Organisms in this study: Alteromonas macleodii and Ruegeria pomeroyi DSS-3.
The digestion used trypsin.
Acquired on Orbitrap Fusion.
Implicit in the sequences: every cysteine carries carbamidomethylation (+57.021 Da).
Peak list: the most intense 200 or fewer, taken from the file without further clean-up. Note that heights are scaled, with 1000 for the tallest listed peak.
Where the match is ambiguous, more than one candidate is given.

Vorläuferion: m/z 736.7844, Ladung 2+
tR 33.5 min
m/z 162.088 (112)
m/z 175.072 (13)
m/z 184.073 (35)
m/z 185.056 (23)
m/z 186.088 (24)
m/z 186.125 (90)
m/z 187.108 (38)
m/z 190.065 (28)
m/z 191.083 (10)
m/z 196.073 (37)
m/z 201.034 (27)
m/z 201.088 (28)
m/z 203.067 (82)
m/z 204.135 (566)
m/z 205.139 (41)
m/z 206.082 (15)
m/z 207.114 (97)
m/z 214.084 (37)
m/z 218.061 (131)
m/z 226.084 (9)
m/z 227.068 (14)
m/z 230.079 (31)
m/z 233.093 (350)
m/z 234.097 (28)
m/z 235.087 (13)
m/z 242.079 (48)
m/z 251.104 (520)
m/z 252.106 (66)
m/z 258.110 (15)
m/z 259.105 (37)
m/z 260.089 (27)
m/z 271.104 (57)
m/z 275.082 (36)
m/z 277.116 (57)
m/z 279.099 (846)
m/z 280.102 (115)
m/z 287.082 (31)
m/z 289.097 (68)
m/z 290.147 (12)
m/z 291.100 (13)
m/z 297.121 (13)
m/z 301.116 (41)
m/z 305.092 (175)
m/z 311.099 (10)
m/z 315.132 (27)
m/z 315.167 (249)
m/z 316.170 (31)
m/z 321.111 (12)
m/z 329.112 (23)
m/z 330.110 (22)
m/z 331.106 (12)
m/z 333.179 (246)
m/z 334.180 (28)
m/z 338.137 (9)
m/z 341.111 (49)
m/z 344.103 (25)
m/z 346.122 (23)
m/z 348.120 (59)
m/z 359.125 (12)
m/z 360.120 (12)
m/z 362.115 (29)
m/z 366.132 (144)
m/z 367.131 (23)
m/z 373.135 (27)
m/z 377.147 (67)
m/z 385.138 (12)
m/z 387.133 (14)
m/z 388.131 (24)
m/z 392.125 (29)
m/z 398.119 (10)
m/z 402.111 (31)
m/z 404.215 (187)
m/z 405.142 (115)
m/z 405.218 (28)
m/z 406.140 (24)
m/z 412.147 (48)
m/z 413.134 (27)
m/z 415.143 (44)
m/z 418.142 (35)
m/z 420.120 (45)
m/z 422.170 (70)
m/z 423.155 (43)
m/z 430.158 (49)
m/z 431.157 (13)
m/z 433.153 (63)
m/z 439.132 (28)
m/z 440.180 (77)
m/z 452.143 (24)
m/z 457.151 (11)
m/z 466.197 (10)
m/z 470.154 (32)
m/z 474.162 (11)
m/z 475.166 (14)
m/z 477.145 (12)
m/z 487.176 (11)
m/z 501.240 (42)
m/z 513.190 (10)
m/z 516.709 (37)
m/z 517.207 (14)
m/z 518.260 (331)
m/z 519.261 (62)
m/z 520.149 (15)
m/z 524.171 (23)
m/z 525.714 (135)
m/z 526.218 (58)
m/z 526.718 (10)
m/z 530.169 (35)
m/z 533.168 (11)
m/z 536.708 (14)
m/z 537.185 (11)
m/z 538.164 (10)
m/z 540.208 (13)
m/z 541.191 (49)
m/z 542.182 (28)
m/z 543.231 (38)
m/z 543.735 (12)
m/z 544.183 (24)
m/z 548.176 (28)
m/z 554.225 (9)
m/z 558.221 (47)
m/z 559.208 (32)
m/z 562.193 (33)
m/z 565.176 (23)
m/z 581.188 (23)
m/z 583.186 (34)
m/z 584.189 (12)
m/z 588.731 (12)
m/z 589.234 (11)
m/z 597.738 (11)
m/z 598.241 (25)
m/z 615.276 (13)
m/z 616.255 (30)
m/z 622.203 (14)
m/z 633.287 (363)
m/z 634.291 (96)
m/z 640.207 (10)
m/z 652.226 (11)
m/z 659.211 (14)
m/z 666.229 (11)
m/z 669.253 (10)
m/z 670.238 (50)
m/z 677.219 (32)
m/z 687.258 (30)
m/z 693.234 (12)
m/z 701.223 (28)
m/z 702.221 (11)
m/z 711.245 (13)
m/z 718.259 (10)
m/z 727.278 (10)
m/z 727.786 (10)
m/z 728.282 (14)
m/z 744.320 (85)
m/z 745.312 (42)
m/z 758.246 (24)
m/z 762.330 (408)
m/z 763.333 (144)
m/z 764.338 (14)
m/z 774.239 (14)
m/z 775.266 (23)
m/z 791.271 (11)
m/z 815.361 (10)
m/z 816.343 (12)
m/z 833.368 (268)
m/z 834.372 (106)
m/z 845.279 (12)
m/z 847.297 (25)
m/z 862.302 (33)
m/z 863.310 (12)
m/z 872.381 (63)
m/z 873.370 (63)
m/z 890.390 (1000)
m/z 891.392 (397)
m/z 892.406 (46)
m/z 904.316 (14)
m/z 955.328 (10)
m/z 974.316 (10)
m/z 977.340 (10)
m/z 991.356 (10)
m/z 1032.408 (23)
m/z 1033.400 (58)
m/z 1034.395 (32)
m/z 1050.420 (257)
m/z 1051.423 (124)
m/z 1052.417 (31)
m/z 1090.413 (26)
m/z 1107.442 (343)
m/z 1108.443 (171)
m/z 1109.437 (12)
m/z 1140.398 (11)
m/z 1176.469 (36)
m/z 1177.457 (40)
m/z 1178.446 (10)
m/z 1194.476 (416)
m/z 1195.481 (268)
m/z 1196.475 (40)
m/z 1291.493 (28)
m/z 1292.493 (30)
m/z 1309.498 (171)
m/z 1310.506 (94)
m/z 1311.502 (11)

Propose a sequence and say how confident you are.
YDSGCGAEDNAEGK 99%

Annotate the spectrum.
y9	890.390
b2	279.099
y2	204.135
a2	251.104
y12	1194.476
y7	762.330
y9 isotope	891.392
y6	633.287
y11	1107.442
y5	518.260
y12 isotope	1195.481
y8	833.368
y10	1050.420
y3-H2O	315.167
y3	333.179
y4	404.215
int. SGC	305.092
y11 isotope	1108.443
y13	1309.498
y7 isotope	763.333
b3	366.132
y10^2	525.714
int. GC	218.061
y10 isotope	1051.423
b4-H2O	405.142
b2 isotope	280.102
y8 isotope	834.372
y6 isotope	634.291
y13 isotope	1310.506
y2-H2O	186.125
y7-H2O	744.320
int. DS	203.067
int. CGA	289.097
a2 isotope	252.106
y9-H2O	872.381
y9-NH3	873.370
y5 isotope	519.261
b3-H2O	348.120
y10^2 isotope	526.218
y10-NH3	1033.400
int. AEDN	430.158
int. DSG-H2O	242.079
int. DSGC	420.120
b4	423.155
y2 isotope	205.139
int. DNA	301.116
y12 2nd isotope	1196.475
y12-NH3	1177.457
y2-NH3	187.108
y10-H2O^2	516.709
int. GCG	275.082
y12-H2O	1176.469
int. CGAE	418.142
b5	583.186
y10-NH3 isotope	1034.395
y10 2nd isotope	1052.417
int. SGC-H2O	287.082
y3-H2O isotope	316.170
int. DN	230.079
y6-NH3	616.255
y13-H2O isotope	1292.493
int. SGCG	362.115
int. AE	201.088
y3 isotope	334.180
y4 isotope	405.218
int. GC-CO	190.065
y13-H2O	1291.493
int. NAE	315.132
int. DSG	260.089
int. GAED	373.135
y11-NH3	1090.413
int. NA	186.088
int. DS-H2O	185.056
y10-H2O	1032.408
b5-H2O	565.176
int. GCGA	346.122
int. GAE	258.110
y7 2nd isotope	764.338
prec-H2O^2 isotope	728.282
y10-H2O^2 isotope	517.207
int. NAE-H2O	297.121
int. DS-CO	175.072
int. AEDN isotope	431.157
b7	711.245
y6-H2O	615.276
b7-H2O	693.234
y8-NH3	816.343
b5 isotope	584.189
y12-H2O^2	588.731
y12-H2O^2 isotope	589.234
y12^2	597.738
b11	1140.398
y13 2nd isotope	1311.502
y8-H2O	815.361
b6	640.207
prec-H2O^2	727.786
y10^2 2nd isotope	526.718
y11^2	554.225
a3	338.137